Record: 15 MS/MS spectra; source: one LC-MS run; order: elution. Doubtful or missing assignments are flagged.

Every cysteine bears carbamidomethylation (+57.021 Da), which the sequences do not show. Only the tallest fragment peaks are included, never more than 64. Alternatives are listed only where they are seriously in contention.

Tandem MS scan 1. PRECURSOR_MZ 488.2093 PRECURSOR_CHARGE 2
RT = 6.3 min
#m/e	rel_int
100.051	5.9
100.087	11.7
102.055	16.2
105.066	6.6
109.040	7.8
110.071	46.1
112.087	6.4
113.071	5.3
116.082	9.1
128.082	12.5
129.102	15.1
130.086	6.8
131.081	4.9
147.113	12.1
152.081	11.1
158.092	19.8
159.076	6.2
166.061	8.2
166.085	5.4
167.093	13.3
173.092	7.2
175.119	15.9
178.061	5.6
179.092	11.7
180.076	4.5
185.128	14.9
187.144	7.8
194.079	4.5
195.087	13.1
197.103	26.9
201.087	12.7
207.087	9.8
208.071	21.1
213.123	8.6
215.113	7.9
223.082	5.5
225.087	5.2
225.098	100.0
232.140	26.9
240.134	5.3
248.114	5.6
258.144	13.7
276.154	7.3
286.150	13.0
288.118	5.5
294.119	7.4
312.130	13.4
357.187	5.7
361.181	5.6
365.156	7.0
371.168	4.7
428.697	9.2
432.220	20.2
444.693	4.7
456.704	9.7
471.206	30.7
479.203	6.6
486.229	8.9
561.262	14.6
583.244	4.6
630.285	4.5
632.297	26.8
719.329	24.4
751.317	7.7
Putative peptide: no confident match

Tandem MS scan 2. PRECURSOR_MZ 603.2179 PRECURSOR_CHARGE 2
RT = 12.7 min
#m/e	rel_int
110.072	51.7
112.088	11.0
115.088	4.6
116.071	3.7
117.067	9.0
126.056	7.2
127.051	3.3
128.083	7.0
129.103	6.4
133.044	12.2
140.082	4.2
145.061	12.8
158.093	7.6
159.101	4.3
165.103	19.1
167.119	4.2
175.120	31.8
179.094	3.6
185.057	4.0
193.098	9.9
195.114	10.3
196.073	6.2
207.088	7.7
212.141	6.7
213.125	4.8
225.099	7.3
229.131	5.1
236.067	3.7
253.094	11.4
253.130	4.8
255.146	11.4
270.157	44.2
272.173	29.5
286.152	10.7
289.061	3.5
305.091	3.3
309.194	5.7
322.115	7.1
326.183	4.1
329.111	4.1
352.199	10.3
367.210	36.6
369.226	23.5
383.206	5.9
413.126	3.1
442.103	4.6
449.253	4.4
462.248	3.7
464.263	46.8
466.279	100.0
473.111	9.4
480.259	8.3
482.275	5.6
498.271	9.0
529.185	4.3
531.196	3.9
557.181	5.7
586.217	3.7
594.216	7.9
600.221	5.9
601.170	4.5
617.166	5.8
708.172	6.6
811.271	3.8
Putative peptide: unknown

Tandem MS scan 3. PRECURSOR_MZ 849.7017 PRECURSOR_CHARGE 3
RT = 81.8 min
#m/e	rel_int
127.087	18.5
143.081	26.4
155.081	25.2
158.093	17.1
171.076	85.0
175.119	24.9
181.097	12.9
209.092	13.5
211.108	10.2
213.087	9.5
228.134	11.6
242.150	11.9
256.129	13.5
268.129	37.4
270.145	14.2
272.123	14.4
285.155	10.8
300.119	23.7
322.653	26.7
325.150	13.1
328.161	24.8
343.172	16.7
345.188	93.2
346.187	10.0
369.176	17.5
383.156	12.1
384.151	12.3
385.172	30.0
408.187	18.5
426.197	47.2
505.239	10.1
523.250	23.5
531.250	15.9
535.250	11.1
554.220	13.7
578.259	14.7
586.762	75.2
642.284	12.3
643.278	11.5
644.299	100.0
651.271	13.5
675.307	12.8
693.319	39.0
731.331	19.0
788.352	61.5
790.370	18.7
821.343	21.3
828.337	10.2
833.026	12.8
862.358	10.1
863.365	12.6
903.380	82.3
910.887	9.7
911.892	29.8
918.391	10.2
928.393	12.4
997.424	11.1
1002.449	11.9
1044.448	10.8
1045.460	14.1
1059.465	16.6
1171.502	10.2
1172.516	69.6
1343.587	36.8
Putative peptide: unassigned

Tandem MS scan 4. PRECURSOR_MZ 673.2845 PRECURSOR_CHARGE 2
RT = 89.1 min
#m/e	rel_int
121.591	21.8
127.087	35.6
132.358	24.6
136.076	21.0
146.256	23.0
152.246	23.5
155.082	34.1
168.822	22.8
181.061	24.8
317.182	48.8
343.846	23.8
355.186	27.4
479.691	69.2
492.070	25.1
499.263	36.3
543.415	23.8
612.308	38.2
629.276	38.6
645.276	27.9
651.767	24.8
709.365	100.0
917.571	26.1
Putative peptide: unidentified

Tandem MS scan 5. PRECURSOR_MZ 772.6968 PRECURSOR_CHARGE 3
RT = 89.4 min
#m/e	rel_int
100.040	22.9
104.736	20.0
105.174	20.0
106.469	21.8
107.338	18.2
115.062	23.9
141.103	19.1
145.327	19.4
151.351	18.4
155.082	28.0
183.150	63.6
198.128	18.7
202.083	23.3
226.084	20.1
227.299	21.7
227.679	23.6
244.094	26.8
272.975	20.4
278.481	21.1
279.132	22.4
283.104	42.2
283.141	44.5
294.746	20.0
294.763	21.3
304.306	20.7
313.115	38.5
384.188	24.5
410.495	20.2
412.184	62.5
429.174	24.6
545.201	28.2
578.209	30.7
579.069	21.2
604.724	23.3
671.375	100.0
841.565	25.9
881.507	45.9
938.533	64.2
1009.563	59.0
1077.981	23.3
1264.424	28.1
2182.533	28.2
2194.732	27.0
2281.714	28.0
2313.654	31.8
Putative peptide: unassigned

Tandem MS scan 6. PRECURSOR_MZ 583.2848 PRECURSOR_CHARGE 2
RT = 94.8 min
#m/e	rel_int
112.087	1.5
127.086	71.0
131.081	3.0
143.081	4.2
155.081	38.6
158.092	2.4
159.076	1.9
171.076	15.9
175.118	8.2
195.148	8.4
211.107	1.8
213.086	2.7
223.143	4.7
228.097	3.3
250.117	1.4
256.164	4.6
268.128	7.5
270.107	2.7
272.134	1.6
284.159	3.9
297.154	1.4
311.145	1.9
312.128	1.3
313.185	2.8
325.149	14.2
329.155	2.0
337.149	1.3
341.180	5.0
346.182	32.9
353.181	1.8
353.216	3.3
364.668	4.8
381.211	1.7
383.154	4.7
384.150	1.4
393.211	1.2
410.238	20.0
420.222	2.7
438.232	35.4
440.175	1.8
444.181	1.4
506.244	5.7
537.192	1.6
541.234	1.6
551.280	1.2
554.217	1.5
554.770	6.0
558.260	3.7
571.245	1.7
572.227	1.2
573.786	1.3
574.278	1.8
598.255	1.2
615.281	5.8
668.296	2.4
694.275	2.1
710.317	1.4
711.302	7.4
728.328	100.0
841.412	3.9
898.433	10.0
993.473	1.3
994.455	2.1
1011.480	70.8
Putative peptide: no reliable match

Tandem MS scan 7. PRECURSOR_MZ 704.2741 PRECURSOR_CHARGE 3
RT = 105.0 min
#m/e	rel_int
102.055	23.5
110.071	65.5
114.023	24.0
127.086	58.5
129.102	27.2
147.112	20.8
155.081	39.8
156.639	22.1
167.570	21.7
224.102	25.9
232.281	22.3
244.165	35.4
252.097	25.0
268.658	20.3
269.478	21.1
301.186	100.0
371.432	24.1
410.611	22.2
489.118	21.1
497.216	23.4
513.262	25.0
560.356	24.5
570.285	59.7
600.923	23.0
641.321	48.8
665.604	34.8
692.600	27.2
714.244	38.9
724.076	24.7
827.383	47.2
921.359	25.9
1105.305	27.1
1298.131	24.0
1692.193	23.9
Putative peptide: unknown

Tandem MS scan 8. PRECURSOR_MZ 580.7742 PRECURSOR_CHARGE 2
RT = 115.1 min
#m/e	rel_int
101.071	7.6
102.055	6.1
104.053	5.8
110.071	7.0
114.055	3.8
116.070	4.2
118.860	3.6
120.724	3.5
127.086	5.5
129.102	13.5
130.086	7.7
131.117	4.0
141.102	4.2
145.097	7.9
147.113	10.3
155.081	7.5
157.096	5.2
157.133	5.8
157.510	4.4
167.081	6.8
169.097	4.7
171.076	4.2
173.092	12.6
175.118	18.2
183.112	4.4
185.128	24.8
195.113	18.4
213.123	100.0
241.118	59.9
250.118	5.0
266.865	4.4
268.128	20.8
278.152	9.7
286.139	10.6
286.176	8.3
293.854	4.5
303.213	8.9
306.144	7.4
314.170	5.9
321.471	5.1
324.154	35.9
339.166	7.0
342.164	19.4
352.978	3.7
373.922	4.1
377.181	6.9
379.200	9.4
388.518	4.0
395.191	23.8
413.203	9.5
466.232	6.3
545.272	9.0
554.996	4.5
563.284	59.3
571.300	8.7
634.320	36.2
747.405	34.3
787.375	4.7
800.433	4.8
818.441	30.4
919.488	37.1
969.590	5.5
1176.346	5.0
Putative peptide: no confident match

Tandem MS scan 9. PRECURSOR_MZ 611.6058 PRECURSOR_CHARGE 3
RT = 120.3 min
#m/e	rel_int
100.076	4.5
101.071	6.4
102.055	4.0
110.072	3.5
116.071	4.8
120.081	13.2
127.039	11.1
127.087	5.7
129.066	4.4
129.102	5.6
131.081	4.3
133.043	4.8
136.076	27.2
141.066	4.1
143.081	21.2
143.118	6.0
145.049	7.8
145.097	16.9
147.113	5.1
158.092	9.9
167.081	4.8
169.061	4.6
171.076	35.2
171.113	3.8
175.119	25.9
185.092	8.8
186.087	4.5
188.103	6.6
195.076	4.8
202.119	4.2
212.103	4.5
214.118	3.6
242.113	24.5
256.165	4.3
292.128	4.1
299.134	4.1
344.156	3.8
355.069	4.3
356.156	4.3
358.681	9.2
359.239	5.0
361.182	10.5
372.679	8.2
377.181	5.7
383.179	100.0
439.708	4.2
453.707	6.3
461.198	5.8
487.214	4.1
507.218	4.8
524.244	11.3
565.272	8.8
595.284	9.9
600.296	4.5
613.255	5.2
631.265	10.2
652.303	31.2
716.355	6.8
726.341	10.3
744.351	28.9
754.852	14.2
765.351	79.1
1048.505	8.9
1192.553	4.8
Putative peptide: no reliable match

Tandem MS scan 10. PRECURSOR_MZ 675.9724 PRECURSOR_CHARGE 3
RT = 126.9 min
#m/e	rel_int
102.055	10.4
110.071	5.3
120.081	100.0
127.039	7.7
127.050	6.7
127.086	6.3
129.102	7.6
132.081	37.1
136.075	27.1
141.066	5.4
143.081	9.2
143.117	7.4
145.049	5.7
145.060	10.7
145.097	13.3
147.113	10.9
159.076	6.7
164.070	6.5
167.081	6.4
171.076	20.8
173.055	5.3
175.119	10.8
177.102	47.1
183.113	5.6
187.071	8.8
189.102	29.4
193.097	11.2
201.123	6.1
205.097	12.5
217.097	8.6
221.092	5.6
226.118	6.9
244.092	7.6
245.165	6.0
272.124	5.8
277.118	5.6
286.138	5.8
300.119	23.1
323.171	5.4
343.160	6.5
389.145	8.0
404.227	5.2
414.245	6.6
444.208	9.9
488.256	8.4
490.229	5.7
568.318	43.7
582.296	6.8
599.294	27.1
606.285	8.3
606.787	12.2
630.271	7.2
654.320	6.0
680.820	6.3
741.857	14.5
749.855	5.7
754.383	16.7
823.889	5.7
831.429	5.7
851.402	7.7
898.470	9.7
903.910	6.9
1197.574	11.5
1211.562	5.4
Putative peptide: unidentified

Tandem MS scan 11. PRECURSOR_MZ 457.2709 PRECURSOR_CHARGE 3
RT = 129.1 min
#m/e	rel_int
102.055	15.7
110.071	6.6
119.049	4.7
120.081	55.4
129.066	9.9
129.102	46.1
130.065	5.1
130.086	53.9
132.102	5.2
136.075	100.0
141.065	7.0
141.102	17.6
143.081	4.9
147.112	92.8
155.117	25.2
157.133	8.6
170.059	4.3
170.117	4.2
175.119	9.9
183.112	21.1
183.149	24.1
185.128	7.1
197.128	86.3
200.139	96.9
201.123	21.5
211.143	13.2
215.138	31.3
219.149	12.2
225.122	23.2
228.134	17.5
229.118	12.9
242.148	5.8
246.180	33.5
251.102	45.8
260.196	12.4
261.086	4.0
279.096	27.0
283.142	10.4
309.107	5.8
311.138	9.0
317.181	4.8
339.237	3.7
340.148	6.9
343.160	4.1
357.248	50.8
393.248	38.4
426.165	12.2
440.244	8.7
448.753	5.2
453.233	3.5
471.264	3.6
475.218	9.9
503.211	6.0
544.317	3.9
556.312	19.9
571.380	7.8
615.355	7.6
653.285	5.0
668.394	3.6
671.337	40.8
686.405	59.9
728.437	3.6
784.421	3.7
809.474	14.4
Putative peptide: not identified

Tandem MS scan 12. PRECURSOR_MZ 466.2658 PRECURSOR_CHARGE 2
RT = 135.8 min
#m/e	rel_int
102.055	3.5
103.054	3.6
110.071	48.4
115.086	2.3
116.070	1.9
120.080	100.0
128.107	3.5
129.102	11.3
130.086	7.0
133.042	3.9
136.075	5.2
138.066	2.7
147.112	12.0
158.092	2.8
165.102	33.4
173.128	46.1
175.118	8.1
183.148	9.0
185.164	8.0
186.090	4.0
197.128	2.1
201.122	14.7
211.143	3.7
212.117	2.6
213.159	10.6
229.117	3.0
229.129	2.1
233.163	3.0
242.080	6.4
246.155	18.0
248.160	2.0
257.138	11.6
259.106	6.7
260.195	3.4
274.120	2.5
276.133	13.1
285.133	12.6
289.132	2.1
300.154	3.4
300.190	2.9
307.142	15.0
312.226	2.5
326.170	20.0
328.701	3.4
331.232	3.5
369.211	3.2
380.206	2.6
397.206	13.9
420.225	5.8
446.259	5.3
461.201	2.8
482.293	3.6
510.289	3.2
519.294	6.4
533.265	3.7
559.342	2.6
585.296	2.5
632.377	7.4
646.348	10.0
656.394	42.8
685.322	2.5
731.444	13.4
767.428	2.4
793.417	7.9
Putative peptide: FQPLDALK
Confidence: fairly confident, 95%
Other candidates: nothing close
Matched intensity: 40%
Marked peaks: y1 (147.112) | y2 (260.195) | y3 (331.232) | y4 (446.259) | y5 (559.342) | y6 (656.394) | y6^2 (328.701) | b2 (276.133) | y1-H2O (129.102) | y1-NH3 (130.086) | y7-NH3 (767.428) | b2-NH3 (259.106) | internal LDA (300.154) | internal PLD (326.170) | internal PLDA (397.206) | internal PLDAL (510.289) | immonium F (120.080)
Likely co-fragmented peptide: HFIATDAR (2+), giving y1 (175.118) | y2 (246.155) | b2 (285.133) | y5 (533.265) | y6 (646.348) | b6 (685.322) | y7 (793.417)

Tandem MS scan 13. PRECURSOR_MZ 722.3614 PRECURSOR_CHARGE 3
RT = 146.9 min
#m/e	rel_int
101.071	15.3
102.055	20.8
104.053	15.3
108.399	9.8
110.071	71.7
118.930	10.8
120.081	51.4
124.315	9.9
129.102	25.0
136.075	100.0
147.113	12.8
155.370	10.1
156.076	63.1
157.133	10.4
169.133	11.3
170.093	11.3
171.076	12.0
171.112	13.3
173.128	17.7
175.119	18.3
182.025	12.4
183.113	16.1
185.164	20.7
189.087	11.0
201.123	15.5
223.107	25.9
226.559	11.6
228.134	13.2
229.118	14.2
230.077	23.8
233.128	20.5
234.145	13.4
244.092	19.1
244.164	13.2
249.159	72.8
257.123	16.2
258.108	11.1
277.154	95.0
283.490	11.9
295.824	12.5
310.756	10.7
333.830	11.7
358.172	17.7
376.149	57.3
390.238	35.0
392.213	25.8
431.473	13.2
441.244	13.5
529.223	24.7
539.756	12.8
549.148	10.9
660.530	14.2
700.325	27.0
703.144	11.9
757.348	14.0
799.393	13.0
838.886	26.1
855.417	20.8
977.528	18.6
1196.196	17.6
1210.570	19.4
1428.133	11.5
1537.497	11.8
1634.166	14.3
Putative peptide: YLIVPYDLNSSTVDNLTTH
Confidence: fairly confident, 95%
Other candidates: nothing close
Matched intensity: 43%
Marked peaks: y1 (156.076) | y2 (257.123) | y3 (358.172) | y6 (700.325) | y7 (799.393) | y15^2 (838.886) | b2 (277.154) | b3 (390.238) | b8 (977.528) | a2 (249.159) | internal PYD (376.149) | immonium H (110.071) | immonium Y (136.075)

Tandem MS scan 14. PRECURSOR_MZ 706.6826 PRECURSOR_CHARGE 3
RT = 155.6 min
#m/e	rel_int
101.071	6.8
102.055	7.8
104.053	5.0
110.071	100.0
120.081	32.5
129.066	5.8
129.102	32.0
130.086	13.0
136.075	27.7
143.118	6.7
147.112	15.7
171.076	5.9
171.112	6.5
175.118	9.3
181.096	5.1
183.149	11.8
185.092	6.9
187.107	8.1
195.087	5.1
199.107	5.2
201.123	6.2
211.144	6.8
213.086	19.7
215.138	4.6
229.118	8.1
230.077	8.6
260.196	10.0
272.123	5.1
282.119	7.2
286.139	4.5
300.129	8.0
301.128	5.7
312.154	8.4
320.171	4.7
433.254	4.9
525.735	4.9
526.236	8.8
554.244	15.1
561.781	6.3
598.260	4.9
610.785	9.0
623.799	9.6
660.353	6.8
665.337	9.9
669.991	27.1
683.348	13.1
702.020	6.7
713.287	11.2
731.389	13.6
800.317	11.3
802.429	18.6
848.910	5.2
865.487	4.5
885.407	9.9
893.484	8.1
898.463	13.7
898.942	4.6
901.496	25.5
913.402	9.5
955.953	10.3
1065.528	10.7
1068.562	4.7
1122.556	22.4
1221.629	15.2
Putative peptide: unknown

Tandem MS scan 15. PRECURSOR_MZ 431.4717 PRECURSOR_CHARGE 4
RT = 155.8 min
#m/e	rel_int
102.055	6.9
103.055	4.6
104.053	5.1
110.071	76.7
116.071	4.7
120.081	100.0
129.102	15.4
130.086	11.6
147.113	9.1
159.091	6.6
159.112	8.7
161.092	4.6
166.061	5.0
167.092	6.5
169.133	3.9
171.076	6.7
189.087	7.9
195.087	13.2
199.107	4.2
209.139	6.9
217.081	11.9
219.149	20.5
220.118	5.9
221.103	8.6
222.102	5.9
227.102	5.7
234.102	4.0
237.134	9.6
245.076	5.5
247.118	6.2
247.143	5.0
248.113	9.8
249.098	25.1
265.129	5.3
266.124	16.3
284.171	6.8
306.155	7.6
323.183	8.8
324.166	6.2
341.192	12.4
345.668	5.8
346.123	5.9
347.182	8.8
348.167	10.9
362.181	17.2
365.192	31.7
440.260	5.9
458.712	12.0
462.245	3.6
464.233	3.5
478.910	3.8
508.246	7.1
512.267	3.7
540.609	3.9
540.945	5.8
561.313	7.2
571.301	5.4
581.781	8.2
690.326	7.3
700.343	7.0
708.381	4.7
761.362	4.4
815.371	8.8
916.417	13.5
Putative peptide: not identified

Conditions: The sample was sourced from Brugia malayi. The study maps N-linked glycosylation sites across the proteome of the filarial parasite Brugia malayi at three host stages: adult female worms, adult male worms and microfilariae. Tryptic peptides were deglycosylated with PNGase F in 18O water, either without enrichment (total) or after Fbs1-GYR enrichment of N-glycopeptides. Each stage sample was a pooled lysate analysed in technical triplicate. The sample: material: whole worms; time: adult male; treatment: PNGase F deglycosylation in 18O water; extract: total tryptic peptides (no enrichment). Proteins were digested with trypsin. The experiment used Q Exactive as its mass spectrometer.